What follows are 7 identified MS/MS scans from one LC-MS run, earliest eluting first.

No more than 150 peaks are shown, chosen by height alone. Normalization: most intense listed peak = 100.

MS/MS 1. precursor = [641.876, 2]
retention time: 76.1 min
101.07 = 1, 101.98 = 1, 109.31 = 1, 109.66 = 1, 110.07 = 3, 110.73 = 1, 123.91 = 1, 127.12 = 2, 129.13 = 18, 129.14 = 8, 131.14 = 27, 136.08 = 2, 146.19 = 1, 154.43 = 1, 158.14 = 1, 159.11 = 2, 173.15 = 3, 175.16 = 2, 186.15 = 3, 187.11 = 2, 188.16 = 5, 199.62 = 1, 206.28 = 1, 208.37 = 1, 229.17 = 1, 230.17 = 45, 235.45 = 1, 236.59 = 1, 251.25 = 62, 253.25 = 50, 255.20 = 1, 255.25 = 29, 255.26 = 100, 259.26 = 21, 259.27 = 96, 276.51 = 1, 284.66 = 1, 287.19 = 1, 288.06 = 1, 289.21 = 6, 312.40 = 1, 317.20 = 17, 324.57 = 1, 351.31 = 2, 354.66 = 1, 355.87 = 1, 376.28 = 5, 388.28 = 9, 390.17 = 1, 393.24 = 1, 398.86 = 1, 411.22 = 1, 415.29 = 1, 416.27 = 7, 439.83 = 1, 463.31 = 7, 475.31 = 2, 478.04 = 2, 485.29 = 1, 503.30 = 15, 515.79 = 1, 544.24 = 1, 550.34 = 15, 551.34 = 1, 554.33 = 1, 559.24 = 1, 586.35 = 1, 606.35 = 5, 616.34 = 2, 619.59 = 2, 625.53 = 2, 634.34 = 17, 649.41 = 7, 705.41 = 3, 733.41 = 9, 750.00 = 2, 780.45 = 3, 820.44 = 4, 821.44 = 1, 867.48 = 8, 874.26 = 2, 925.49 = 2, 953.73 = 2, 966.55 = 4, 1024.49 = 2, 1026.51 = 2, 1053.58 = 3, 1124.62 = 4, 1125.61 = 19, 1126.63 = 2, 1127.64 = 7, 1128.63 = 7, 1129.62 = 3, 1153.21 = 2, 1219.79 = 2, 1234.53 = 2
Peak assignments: 376.28 [y1], 463.31 [y2], 550.34 [y3], 649.41 [y4], 780.45 [y5], 867.48 [y6], 966.55 [y7], 317.20 [b1], 416.27 [b2], 503.30 [b3], 634.34 [b4], 733.41 [b5], 820.44 [b6], 485.29 [b3-H2O], 616.34 [b4-H2O], 289.21 [a1], 388.28 [a2], 475.31 [a3], 606.35 [a4], 705.41 [a5], 230.17 [whole tag], 127.12 [reporter ion], 129.13 [reporter ion], 129.14 [reporter ion], 131.14 [reporter ion], 551.34 [y3 isotope], 821.44 [b6 isotope]
Proposed peptide: [+229.1629]-SVSMVSSK[+229.1629]
Conf.: 99%
PTMs: a TMT 6/10/11-plex tag on the N-terminus and a TMT 6/10/11-plex tag on K8
Organism: Mytilus galloprovincialis
Residues the ladder does not order: none

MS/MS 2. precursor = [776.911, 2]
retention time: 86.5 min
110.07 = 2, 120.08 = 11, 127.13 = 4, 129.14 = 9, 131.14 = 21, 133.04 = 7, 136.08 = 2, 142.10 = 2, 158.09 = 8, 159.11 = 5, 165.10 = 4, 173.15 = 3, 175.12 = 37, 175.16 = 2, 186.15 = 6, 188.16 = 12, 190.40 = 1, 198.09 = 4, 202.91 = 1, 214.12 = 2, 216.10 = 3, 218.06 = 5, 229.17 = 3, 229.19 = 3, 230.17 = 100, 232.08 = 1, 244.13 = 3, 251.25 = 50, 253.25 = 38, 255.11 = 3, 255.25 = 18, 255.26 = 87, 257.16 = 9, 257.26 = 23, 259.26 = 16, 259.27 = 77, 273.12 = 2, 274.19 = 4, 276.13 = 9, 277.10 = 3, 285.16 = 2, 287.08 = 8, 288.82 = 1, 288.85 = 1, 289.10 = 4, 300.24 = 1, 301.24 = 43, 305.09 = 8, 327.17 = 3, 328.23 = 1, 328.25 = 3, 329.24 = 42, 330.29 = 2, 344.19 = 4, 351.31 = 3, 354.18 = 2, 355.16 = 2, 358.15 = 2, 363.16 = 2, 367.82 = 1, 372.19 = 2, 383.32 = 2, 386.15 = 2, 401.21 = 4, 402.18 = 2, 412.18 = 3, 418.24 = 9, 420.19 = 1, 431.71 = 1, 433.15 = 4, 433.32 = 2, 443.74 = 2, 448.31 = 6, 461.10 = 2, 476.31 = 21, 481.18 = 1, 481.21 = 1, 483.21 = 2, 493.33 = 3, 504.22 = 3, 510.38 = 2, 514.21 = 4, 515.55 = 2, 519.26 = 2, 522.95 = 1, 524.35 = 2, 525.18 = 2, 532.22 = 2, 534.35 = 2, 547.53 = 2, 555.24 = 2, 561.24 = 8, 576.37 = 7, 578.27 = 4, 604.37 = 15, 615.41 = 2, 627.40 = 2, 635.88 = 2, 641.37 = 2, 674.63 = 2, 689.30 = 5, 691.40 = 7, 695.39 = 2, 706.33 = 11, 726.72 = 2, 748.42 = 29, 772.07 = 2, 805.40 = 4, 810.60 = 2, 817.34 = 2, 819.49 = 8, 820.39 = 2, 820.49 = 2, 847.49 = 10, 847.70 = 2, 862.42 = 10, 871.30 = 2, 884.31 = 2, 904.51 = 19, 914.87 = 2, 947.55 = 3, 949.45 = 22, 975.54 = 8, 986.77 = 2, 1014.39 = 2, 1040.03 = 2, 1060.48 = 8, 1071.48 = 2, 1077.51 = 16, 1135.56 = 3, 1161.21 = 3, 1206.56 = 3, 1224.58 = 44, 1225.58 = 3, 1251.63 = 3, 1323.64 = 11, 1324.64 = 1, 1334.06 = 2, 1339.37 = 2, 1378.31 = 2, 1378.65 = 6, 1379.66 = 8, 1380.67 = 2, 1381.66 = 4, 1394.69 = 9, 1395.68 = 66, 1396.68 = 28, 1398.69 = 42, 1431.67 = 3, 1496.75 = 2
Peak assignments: 175.12 [y1], 274.19 [y2], 418.24 [y4], 578.27 [y5], 706.33 [y7], 805.40 [y8], 862.42 [y9], 949.45 [y10], 1077.51 [y11], 1224.58 [y12], 329.24 [b1], 476.31 [b2], 604.37 [b3], 691.40 [b4], 748.42 [b5], 847.49 [b6], 904.51 [b7], 975.54 [b8], 1135.56 [b9], 158.09 [y1-NH3], 257.16 [y2-NH3], 344.19 [y3-NH3], 401.21 [y4-NH3], 561.24 [y5-NH3], 689.30 [y7-NH3], 1060.48 [y11-NH3], 1206.56 [y12-H2O], 301.24 [a1], 448.31 [a2], 576.37 [a3], 819.49 [a6], 947.55 [a8], 214.12 [GVG internal], 244.13 [SGV internal], 255.11 [QSG-H2O internal], 273.12 [QSG internal], 285.16 [GVGA internal], 287.08 [C[+57.0215]GS-H2O internal], 289.10 [GAC[+57.0215] internal], 305.09 [C[+57.0215]GS internal], 363.16 [FQS internal], 372.19 [QSGV internal], 420.19 [FQSG internal], 120.08 [Imm-F], 133.04 [Imm-C(cam)], 230.17 [whole tag], 127.13 [reporter ion], 129.14 [reporter ion], 131.14 [reporter ion], 820.49 [a6 isotope], 1225.58 [y12 isotope]
Proposed peptide: [+229.1629]-VFQSGVGAC[+57.0215]GSVR
Conf.: 99%
PTMs: a TMT 6/10/11-plex tag on the N-terminus and carbamidomethylation on C9
Organism: Mytilus galloprovincialis
Residues the ladder does not order: G10-S11

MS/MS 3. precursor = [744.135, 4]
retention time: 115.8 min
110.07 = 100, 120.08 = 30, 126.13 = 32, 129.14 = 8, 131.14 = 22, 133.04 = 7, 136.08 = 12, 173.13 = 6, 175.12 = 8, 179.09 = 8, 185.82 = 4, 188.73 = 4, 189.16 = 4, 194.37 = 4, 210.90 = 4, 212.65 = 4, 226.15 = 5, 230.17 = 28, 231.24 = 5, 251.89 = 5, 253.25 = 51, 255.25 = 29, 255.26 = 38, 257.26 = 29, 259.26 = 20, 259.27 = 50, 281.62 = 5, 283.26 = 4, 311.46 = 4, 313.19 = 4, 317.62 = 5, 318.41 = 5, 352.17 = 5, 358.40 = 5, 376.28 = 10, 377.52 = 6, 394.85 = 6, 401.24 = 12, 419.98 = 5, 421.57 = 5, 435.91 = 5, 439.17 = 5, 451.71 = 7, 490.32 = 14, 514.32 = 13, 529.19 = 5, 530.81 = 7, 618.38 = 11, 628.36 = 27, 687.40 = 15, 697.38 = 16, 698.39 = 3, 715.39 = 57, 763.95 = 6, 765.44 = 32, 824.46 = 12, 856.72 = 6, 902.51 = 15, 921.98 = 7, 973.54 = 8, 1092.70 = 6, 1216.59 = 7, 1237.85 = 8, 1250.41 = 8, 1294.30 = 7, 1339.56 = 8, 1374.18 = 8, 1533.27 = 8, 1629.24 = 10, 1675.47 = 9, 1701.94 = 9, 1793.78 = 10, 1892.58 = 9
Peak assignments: 376.28 [y1], 490.32 [y2], 618.38 [y3], 765.44 [y4], 902.51 [y5], 973.54 [y6], 401.24 [b2], 514.32 [b3], 628.36 [b4], 715.39 [b5], 697.38 [b5-H2O], 687.40 [a5], 313.19 [IQA internal], 110.07 [Imm-H], 120.08 [Imm-F], 133.04 [Imm-C(cam)], 230.17 [whole tag], 126.13 [reporter ion], 129.14 [reporter ion], 131.14 [reporter ion], 698.39 [b5-H2O isotope]
Proposed peptide: [+229.1629]-GNINSHFLSAEEC[+57.0215]IQAAHFQNK[+229.1629]
Conf.: 90%
PTMs: a TMT 6/10/11-plex tag on the N-terminus, carbamidomethylation on C13 and a TMT 6/10/11-plex tag on K22
Organism: Mytilus galloprovincialis
Residues the ladder does not order: G1-N2, H6-A16

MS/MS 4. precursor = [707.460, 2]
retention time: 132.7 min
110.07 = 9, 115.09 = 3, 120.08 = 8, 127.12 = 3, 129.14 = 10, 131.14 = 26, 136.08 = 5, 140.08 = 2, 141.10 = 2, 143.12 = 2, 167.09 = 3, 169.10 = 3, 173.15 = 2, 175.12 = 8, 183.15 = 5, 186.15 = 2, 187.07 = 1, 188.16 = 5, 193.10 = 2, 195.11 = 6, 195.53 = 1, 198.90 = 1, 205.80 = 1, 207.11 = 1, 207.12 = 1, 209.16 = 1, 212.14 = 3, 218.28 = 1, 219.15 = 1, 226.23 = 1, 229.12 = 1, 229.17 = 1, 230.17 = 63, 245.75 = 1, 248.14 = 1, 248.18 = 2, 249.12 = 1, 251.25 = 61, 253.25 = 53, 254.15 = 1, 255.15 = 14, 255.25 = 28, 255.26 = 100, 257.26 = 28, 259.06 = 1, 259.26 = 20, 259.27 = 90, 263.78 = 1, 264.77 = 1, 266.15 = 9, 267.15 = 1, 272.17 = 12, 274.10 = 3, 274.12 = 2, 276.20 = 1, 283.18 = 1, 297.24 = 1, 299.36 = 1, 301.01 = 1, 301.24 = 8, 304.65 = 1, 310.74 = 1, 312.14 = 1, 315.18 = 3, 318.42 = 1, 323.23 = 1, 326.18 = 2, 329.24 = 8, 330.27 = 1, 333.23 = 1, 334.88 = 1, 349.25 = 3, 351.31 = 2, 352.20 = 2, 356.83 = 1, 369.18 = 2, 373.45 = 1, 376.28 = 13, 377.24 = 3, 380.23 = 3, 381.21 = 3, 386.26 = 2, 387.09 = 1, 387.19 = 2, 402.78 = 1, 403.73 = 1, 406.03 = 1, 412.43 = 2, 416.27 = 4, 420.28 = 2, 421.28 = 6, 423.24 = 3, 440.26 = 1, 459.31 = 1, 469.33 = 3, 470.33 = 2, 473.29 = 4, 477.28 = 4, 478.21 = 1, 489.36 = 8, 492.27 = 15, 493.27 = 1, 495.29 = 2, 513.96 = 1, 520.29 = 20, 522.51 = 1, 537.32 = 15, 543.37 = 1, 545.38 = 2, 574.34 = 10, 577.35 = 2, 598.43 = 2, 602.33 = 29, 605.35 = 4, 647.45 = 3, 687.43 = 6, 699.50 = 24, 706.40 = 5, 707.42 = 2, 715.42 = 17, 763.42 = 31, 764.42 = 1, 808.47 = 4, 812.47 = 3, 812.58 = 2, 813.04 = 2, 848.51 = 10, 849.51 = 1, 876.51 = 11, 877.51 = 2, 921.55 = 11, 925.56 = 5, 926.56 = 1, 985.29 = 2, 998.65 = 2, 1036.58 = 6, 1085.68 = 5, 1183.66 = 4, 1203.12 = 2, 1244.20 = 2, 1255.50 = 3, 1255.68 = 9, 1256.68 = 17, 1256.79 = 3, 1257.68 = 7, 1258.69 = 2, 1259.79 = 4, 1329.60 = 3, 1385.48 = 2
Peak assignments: 376.28 [y1], 489.36 [y2], 699.50 [y4], 812.58 [y5], 998.65 [y7], 1085.68 [y8], 329.24 [b1], 416.27 [b2], 473.29 [b3], 602.33 [b4], 715.42 [b5], 812.47 [b6], 925.56 [b7], 301.24 [a1], 574.34 [a4], 687.43 [a5], 230.17 [whole tag], 127.12 [reporter ion], 129.14 [reporter ion], 131.14 [reporter ion], 926.56 [b7 isotope]
Proposed peptide: [+229.1629]-VSGELPLLK[+229.1629]
Conf.: 90%
PTMs: a TMT 6/10/11-plex tag on the N-terminus and a TMT 6/10/11-plex tag on K9
Organism: Mytilus galloprovincialis
Residues the ladder does not order: none
Further peaks fit a co-eluting peptide: [+229.1629]-FDLTGIPPAPR, 2+, precursor 706.91. Ions: 175.12 [y1], 272.17 [y2], 440.26 [y4], 492.27 [b2], 537.32 [y5], 605.35 [b3], 706.40 [b4], 707.42 [y7], 763.42 [b5], 808.47 [y8], 876.51 [b6], 921.55 [y9], 1036.58 [y10]

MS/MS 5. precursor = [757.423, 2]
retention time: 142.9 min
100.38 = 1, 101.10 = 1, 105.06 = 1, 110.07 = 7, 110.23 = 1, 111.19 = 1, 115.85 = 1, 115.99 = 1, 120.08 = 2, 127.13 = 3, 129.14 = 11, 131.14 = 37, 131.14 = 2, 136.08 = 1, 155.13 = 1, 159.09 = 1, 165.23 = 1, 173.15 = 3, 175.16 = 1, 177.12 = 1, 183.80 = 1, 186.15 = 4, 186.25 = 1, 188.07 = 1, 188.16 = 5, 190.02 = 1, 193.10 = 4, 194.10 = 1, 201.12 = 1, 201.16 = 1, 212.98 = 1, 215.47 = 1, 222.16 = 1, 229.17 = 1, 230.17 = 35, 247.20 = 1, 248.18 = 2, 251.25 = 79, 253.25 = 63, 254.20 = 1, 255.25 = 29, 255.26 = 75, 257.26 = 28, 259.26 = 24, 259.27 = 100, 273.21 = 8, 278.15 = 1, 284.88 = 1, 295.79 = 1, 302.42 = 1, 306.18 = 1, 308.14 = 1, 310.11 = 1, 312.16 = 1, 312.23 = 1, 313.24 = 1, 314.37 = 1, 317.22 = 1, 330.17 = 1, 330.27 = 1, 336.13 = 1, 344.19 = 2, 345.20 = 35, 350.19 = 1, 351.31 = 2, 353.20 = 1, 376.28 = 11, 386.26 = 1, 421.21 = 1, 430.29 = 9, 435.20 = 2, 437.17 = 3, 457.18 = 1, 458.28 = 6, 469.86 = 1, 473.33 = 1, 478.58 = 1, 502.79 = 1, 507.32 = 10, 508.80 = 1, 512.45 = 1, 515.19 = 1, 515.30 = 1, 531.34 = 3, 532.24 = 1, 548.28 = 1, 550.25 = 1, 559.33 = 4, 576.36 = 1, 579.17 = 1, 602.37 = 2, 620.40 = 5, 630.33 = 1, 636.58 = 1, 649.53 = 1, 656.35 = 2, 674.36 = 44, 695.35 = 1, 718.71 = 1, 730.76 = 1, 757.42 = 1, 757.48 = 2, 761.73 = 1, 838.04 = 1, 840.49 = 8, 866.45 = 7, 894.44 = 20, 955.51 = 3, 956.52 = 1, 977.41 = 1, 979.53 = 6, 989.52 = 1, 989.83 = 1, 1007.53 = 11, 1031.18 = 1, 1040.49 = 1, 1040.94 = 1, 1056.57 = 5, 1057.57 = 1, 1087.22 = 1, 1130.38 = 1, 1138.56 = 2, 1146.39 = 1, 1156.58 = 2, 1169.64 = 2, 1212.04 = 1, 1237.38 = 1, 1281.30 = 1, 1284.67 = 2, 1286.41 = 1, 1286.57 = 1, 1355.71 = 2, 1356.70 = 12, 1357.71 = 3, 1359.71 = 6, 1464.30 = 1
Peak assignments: 376.28 [y1], 620.40 [y3], 1056.57 [y7], 1169.64 [y8], 345.20 [b1], 458.28 [b2], 515.30 [b3], 630.33 [b4], 894.44 [b6], 1138.56 [b8], 430.29 [a2], 866.45 [a6], 757.42 [precursor^2+], 120.08 [Imm-F], 136.08 [Imm-Y], 230.17 [whole tag], 127.13 [reporter ion], 129.14 [reporter ion], 131.14 [reporter ion], 131.14 [reporter ion], 1057.57 [y7 isotope]
Proposed peptide: [+229.1629]-DIGDYTPFK[+229.1629]
Conf.: 90%
PTMs: a TMT 6/10/11-plex tag on the N-terminus and a TMT 6/10/11-plex tag on K9
Organism: Mytilus galloprovincialis
Residues the ladder does not order: Y5-T6, P7-F8

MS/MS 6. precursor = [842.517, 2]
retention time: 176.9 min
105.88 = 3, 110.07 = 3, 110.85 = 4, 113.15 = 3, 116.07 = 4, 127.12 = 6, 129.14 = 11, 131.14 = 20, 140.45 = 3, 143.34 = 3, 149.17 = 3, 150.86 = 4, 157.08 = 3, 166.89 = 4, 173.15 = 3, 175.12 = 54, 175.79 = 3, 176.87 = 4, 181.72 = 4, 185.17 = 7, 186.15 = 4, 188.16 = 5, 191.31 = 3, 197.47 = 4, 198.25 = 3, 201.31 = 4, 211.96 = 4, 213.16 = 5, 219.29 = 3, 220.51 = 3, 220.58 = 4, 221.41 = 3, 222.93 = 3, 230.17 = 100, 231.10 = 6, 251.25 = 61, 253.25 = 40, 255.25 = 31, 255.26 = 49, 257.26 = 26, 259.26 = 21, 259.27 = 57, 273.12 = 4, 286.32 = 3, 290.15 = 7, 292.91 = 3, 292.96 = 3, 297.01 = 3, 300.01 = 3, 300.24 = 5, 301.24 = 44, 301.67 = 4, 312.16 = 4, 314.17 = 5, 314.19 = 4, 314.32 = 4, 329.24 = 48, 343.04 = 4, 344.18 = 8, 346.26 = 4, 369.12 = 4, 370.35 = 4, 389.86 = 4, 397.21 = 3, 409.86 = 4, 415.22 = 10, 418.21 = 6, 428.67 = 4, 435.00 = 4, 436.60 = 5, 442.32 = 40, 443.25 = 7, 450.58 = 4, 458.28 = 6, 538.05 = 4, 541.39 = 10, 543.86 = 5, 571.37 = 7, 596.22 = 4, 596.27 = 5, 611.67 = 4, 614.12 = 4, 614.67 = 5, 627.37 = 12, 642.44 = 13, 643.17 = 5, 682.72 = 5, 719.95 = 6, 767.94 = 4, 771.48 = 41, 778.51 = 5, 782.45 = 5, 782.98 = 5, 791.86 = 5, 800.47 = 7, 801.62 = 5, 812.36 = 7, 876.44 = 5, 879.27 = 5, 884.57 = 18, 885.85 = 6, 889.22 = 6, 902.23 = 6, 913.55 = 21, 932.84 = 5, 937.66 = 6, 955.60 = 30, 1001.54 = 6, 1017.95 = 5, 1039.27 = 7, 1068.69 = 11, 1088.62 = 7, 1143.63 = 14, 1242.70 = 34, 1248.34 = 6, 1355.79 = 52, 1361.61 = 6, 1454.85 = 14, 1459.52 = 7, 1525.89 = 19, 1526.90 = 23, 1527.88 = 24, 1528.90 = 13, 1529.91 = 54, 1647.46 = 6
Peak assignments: 175.12 [y1], 290.15 [y2], 418.21 [y3], 800.47 [y7], 913.55 [y8], 1143.63 [y10], 1242.70 [y11], 1355.79 [y12], 329.24 [b1], 442.32 [b2], 541.39 [b3], 642.44 [b4], 771.48 [b5], 884.57 [b6], 955.60 [b7], 1068.69 [b8], 273.12 [y2-NH3], 782.45 [y7-H2O], 301.24 [a1], 314.17 [ELA internal], 344.18 [TEL internal], 415.22 [TELA internal], 443.25 [IVTE internal], 230.17 [whole tag], 127.12 [reporter ion], 129.14 [reporter ion], 131.14 [reporter ion]
Proposed peptide: [+229.1629]-VIVTELALVVQDR
Conf.: 99%
PTMs: a TMT 6/10/11-plex tag on the N-terminus
Residues the ladder does not order: none

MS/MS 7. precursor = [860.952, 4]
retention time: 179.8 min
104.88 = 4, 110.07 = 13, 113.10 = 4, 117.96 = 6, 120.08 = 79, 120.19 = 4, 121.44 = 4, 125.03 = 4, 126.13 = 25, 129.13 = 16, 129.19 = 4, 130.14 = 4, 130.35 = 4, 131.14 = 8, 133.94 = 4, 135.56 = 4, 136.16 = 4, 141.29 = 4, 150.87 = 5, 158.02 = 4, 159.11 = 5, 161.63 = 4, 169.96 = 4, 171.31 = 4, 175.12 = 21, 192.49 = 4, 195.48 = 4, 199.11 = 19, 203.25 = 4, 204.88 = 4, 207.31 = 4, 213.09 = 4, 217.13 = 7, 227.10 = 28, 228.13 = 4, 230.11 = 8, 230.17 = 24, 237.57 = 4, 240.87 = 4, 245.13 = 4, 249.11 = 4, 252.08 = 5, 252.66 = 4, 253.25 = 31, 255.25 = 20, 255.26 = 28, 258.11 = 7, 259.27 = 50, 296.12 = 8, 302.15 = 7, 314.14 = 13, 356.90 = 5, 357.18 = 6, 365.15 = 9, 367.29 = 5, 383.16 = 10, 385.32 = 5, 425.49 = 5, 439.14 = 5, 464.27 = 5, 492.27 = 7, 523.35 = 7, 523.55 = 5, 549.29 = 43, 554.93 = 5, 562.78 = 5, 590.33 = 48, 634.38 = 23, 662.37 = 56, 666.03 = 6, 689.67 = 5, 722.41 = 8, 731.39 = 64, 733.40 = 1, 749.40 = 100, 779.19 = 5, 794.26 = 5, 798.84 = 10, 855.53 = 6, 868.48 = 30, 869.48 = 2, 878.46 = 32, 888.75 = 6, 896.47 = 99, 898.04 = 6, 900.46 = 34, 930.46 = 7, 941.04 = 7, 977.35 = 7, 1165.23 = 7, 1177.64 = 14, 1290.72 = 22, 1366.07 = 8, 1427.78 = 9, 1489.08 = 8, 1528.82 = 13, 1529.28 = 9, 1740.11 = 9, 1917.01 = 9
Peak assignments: 175.12 [y1], 590.33 [y6], 1177.64 [y9], 1290.72 [y10], 1427.78 [y11], 1528.82 [y12], 492.27 [b2], 549.29 [b3], 662.37 [b4], 749.40 [b5], 896.47 [b6], 731.39 [b5-H2O], 878.46 [b6-H2O], 464.27 [a2], 634.38 [a4], 868.48 [a6], 199.11 [PE-CO internal], 217.13 [FP-CO internal], 227.10 [PE internal], 228.13 [VQ internal], 230.11 [QE-CO internal], 245.13 [FP internal], 258.11 [QE internal], 296.12 [PES-H2O internal], 314.14 [PES internal], 357.18 [VQE internal], 110.07 [Imm-H], 120.08 [Imm-F], 230.17 [whole tag], 126.13 [reporter ion], 129.13 [reporter ion], 130.14 [reporter ion], 131.14 [reporter ion], 869.48 [a6 isotope]
Proposed peptide: [+229.1629]-DFGLSFPESSVQELFTHIDK[+229.1629]DGSGTIR
Conf.: 90%
PTMs: a TMT 6/10/11-plex tag on the N-terminus and a TMT 6/10/11-plex tag on K20
Organism: Mytilus galloprovincialis
Residues the ladder does not order: D1-F2, P7-F15, D19-D21, G22-I26

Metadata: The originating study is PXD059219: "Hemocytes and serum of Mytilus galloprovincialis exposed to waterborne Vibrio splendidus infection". The biological source of the sample is Mytilus galloprovincialis. Mediterranean mussels were challenged with waterborne Vibrio splendidus for 24 hours and hemolymph proteomes were compared with unchallenged controls. Hemocytes and serum were analysed separately, each as a TMT 10-plex of 5 control and 5 infected pools, fractionated into 8 high-pH fractions. Protease: trypsin. Acquisition instrument: LTQ Orbitrap Elite.